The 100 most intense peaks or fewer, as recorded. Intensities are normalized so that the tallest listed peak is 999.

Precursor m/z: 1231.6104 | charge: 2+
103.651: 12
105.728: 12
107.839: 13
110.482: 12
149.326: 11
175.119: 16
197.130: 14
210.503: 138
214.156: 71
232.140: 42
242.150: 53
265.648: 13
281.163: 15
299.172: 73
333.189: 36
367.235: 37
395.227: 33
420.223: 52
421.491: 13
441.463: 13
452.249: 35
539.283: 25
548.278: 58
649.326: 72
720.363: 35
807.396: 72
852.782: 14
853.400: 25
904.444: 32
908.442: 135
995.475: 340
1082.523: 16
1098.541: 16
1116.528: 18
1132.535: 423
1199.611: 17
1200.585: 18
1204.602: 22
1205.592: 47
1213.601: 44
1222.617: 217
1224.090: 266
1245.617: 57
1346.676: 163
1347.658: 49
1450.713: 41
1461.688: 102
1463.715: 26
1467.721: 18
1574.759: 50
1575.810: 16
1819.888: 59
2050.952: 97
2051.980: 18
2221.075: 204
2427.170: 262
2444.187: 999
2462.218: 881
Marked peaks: [(175.119, "y1+ +R"), (232.140, "y2+ +G"), (333.189, "y3+ +T"), (420.223, "y4+ +S"), (548.278, "y5+ +Q"), (649.326, "y6+ +T"), (720.363, "y7+ +A"), (807.396, "y8+ +S"), (908.442, "y9+ +T"), (995.475, "y10+ +S"), (1132.535, "y11+ +H"), (1245.617, "y12+ +I"), (1346.676, "y13+ +T"), (1461.688, "y14+ +D"), (1574.759, "y15+ +I"), (1819.888, "y18+ +SGT"), (2050.952, "y21+ +GSS"), (1082.523, "y22++ +L"), (2221.075, "y23+ +G"), (242.150, "b2+ +QI"), (299.172, "b3+ +G"), (1467.721, "b15+"), (281.163, "b3-H2O+"), (395.227, "b4-NH3+"), (452.249, "b5-NH3+"), (539.283, "b6-NH3+"), (1098.541, "b12-H2O+"), (1200.585, "b13-NH3+"), (1450.713, "b15-NH3+"), (214.156, "a2+"), (1222.617, "prec-H2O++"), (2462.218, "prec+")]
Assignment: QIGLGSSSGTIDTIHSTSATQSTGR (confidence 99%)
PTMs: none | Molecular formula: C99H168N32O41 | Calculated monoisotopic mass: 2461.2045 Da | Mass error: +0.7 ppm | Backbone bonds with an ion: 19 of 24 | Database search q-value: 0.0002 | Organism: Bacillus subtilis | Precursor neutral mass: 2461.206 Da | Order taken from the database: Q1-I2, G5-S7, S8-T10

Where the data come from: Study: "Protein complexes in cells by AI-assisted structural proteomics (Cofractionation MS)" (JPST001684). Material from Bacillus subtilis subsp. subtilis str. 168 was analysed. Experimental condition: strain: 168. The digest was prepared with trypsin. Recorded on Q Exactive.